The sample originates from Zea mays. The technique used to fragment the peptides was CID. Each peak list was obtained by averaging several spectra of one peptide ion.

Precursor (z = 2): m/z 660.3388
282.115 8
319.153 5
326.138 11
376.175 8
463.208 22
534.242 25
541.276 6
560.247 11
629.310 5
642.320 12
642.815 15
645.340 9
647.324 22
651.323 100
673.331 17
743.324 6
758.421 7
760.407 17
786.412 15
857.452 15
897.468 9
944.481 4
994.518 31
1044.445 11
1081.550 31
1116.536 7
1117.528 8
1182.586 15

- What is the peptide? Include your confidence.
  HTSPHLLASGDGK [99%]

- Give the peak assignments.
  {"319.153": "y3", "326.138": "b3", "376.175": "y4", "463.208": "y5", "534.242": "y6", "541.276": "y11^2+", "560.247": "b5", "629.310": "y7-H2O", "645.340": "a6", "647.324": "y7", "651.323": "precursor-H2O^2+", "673.331": "b6", "758.421": "a7", "760.407": "y8", "786.412": "b7", "857.452": "b8", "897.468": "y9", "944.481": "b9", "994.518": "y10", "1081.550": "y11", "1116.536": "b11", "1117.528": "b11 isotope", "1182.586": "y12"}

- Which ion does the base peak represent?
  For m/z 651.323, the assignment is precursor-H2O^2+: the whole peptide after loss of water.

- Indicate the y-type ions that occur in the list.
  y3, y4, y5, y6, y7, y8, y9, y10, y11 and y12.